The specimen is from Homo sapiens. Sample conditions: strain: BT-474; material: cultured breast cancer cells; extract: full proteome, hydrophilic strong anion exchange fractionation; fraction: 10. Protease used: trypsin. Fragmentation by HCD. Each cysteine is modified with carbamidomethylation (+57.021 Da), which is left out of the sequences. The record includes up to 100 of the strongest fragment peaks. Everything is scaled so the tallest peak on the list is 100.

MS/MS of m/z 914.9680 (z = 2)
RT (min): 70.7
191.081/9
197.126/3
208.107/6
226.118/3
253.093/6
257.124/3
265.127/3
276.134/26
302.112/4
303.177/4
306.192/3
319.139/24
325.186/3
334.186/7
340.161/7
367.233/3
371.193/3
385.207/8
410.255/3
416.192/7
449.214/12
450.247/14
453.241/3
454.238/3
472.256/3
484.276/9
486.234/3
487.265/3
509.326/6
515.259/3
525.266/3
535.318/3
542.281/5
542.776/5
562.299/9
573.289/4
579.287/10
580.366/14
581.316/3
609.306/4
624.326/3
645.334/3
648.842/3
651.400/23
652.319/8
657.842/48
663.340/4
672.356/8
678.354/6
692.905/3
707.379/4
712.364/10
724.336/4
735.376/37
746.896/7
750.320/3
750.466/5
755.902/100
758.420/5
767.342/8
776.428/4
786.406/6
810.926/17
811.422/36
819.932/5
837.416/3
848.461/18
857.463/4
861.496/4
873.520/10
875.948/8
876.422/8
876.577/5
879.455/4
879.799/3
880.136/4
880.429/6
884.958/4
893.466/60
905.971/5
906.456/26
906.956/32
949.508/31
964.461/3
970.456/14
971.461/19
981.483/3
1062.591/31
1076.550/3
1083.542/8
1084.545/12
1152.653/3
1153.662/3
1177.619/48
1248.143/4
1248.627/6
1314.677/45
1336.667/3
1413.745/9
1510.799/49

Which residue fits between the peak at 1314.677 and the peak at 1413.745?
With a residue mass of 99.068, valine (V) matches the gap of 99.068.

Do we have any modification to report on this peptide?
Yes, this peptide carries carbamylation on the N-terminus.

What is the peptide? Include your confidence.
[+43.0058]-FQPVHDLTIGVEFGAR
Confidence in the match: 0.99

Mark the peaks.
ion	m/z
b1	191.081
internal PV	197.126
internal QP	226.118
internal HD	253.093
internal FGA	276.134
b2-NH3	302.112
y3	303.177
b2	319.139
internal QPV	325.186
internal PVH	334.186
b3	416.192
internal PVHD	449.214
y4	450.247
a4	487.265
b4	515.259
internal PVHDL	562.299
y5	579.287
a5	624.326
y12-H2O^2+	648.842
b5	652.319
y12^2+	657.842
internal PVHDLT	663.340
y6	678.354
y13^2+	707.379
y7	735.376
y14-H2O^2+	746.896
b6-NH3	750.320
y14^2+	755.902
b6	767.342
y15-H2O^2+	810.926
y15-NH3^2+	811.422
y15^2+	819.932
y8	848.461
b7	880.429
parent-H2O^2+	905.971
parent-NH3^2+	906.456
parent-NH3^2+ isotope	906.956
y9	949.508
b8	981.483
y10	1062.591
b9-H2O	1076.550
y11	1177.619
y12	1314.677
y13	1413.745
y14	1510.799

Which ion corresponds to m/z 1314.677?
m/z 1314.677 = y12; the last 12 residues (HDLTIGVEFGAR), charge 1+.

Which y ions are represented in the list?
y3, y4, y5, y6, y7, y8, y9, y10, y11, y12, y13, y14 and y15.

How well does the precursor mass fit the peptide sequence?
Using the theoretical m/z of 914.9707, one obtains an error of -2.9 ppm.

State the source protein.
Ras-related protein Rab-2A (RAB2A, P61019), residues 31 to 46 (other genes whose proteins hold it: 1).